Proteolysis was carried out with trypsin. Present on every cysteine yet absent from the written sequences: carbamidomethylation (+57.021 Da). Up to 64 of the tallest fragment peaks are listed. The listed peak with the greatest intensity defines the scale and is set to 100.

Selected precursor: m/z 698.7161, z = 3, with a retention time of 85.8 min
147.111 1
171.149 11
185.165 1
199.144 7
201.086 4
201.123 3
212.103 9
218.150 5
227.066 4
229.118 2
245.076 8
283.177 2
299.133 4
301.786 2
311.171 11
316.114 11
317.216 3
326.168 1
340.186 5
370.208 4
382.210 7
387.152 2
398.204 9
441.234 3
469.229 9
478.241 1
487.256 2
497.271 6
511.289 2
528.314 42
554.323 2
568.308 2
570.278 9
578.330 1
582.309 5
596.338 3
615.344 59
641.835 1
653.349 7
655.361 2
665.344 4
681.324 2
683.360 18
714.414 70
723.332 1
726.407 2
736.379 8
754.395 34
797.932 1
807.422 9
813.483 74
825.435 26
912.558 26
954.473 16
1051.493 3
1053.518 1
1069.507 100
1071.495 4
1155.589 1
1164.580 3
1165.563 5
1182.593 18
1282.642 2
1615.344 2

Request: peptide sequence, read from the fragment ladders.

Neutral precursor mass: 2093.126 Da, from m/z 698.7161 at charge 3+.

y ladder, read from the C-terminal end, beginning with water plus a proton (19.018):
y1 147.111: +128.093 = K
y2 218.150: +71.039 = A
y3 317.216: +99.066 = V
y5 528.314: +211.098 = a gap that fits N + P (order open)
y6 615.344: +87.030 = S
y7 714.414: +99.070 = V
y8 813.483: +99.069 = V
y9 912.558: +99.075 = V
The whole peptide (MH+) lies 1181.58 above the last y ion, matching a stretch that the mass alone does not identify

b ladder, starting at 1.007 for a proton, read from the N-terminus:
b? 441.234: +440.227 = a stretch that the mass alone does not identify
b? 570.278: +129.044 = E
b? 683.360: +113.082 = L/I
b? 754.395: +71.035 = A
b? 825.435: +71.040 = A
b? 954.473: +129.038 = E
b? 1069.507: +115.034 = D
b? 1182.593: +113.086 = L/I

These singly charged ions give only part of the sequence: (440.227 Da)ELAAEDLVVVS(211.098 Da)VAK. Leu and Ile weigh the same, so both are written L.

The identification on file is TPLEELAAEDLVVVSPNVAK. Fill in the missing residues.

TPLE accounts for the 440.227 gap (calc. 440.227).
PN accounts for the 211.098 gap (calc. 211.096).
Its calculated mass is 2093.126 Da, and the precursor gives 2093.126.

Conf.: confident, 99%
Annotated peaks: 147.111 y1, 218.150 y2, 317.216 y3, 528.314 y5, 615.344 y6, 714.414 y7, 813.483 y8, 912.558 y9, 441.234 b4, 570.278 b5, 683.360 b6, 754.395 b7, 825.435 b8, 954.473 b9, 1069.507 b10, 1182.593 b11, 201.123 y2-NH3, 511.289 y5-NH3, 665.344 b6-H2O, 736.379 b7-H2O, 807.422 b8-H2O, 1051.493 b10-H2O, 1164.580 b11-H2O, 655.361 a6, 726.407 a7, 171.149 internal VV-CO, 199.144 internal VV, 201.086 internal AE, 212.103 internal PN, 227.066 internal ED-H2O, 229.118 internal DL, 245.076 internal ED, 299.133 internal SPN, 311.171 internal PNV, 316.114 internal AED, 340.186 internal PLE, 382.210 internal PNVA, 387.152 internal AAED, 398.204 internal VSPN, 469.229 internal PLEE, 582.309 internal PLEEL, 653.349 internal PLEELA